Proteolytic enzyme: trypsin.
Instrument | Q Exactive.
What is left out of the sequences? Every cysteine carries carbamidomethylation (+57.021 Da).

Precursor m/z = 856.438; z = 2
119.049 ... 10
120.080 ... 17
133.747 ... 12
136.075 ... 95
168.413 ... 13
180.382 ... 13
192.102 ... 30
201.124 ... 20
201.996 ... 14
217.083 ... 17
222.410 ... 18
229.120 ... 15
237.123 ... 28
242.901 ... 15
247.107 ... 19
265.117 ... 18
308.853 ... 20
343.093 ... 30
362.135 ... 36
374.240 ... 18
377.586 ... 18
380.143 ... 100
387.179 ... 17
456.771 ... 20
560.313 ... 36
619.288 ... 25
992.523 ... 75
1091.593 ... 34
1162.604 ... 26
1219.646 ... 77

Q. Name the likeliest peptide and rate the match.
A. YTDIGAVGFDLWQVK
Probability: 99%

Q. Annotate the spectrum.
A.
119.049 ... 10 [?]
120.080 ... 17 [F immonium]
133.747 ... 12 [?]
136.075 ... 95 [Y immonium]
168.413 ... 13 [?]
180.382 ... 13 [?]
192.102 ... 30 [?]
201.124 ... 20 [internal-DI-CO]
201.996 ... 14 [?]
217.083 ... 17 [internal-TD]
222.410 ... 18 [?]
229.120 ... 15 [internal-DI]
237.123 ... 28 [a2+]
242.901 ... 15 [?]
247.107 ... 19 [b2-H2O+]
265.117 ... 18 [b2+]
308.853 ... 20 [?]
343.093 ... 30 [?]
362.135 ... 36 [b3-H2O+]
374.240 ... 18 [y3+]
377.586 ... 18 [?]
380.143 ... 100 [b3+]
387.179 ... 17 [?]
456.771 ... 20 [?]
560.313 ... 36 [y4+]
619.288 ... 25 [?]
992.523 ... 75 [y8+]
1091.593 ... 34 [y9+]
1162.604 ... 26 [y10+]
1219.646 ... 77 [y11+]